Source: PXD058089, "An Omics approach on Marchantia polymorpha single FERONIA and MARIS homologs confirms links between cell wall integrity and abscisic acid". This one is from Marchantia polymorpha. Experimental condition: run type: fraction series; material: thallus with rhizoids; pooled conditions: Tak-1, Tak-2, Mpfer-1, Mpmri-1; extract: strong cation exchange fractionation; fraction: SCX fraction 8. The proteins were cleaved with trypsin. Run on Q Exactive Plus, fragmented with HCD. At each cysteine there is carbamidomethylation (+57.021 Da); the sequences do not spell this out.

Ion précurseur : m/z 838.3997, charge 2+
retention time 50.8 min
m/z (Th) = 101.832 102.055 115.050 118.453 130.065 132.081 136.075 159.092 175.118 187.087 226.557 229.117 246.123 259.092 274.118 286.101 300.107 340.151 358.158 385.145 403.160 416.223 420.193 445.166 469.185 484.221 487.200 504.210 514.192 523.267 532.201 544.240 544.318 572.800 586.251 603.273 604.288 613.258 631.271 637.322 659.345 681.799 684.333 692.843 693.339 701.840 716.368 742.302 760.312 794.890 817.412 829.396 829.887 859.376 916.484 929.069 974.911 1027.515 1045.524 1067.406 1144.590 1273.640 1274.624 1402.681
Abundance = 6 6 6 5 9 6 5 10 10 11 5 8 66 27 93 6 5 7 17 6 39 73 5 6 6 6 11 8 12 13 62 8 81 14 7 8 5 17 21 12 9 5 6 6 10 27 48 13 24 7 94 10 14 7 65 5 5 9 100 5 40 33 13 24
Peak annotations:
- 175.118: y1 +R
- 416.223: y4 +PSG
- 544.318: y5 +K
- 659.345: y6 +D
- 716.368: y7 +G
- 817.412: y8 +T
- 916.484: y9 +V
- 1045.524: y10 +E
- 523.267: y10 2+
- 1144.590: y11 +V
- 572.800: y11 2+
- 1273.640: y12 +E
- 637.322: y12 2+
- 1402.681: y13 +E
- 701.840: y13 2+
- 794.890: y14 2+ +W
- 274.118: b2 +SW
- 403.160: b3 +E
- 532.201: b4 +E
- 631.271: b5 +V
- 760.312: b6 +E
- 859.376: b7 +V
- 1027.515: y10-H2O
- 692.843: y13-H2O 2+
- 385.145: b3-H2O
- 514.192: b4-H2O
- 613.258: b5-H2O
- 742.302: b6-H2O
- 246.123: a2
- 504.210: a4
- 603.273: a5
- 829.396: p-H2O 2+
- 829.887: p-NH3 2+
- 229.117: internal EV
- 259.092: internal EE
- 340.151: internal EEV-H2O
- 358.158: internal EEV
- 487.200: internal EEVE
- 544.240: internal WEEV
- 102.055: immonium E
- 159.092: immonium W
- 693.339: y13-H2O 2+ 13C
Plausible peptides:
- SWEEVEVTGDKPSGR, probability 99%
Modifications: none; Error: -0.0 ppm; Matched intensity: 89%; Observed mass: 1674.785 Da; Stretches of unproven order: P12-G14